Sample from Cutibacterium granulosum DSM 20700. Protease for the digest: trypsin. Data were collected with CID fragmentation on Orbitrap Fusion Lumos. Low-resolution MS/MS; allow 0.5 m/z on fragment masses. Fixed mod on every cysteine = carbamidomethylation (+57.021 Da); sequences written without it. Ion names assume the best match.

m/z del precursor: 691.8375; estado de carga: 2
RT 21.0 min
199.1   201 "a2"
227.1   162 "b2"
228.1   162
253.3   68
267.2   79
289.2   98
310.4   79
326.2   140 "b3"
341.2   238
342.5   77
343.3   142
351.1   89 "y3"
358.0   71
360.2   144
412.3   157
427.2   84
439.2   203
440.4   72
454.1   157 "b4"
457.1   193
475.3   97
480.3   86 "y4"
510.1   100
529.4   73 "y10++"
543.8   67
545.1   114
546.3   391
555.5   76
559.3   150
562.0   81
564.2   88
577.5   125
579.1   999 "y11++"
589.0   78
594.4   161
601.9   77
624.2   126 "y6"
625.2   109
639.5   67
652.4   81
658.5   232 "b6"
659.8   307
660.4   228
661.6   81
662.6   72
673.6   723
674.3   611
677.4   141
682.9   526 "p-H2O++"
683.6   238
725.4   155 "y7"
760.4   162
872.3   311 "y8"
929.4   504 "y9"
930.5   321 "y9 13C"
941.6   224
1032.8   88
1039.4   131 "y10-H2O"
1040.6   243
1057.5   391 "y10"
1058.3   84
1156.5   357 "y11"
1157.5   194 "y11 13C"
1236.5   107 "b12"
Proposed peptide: IIVQGM[+15.9949]TGSEGM[+15.9949]K (prob. 99%)
PTMs: oxidation on M6 and oxidation on M12; Elemental formula: C56H99N15O21S2; Error: +1.7 ppm; Explained intensity: 43%; Bonds covered: 9 of 12; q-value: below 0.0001; From protein: Succinate--CoA ligase [ADP-forming] subunit alpha (sucD, U1EX27); Position in protein: 11-23; Protein's organism: Cutibacterium granulosum; Precursor neutral mass: 1381.660 Da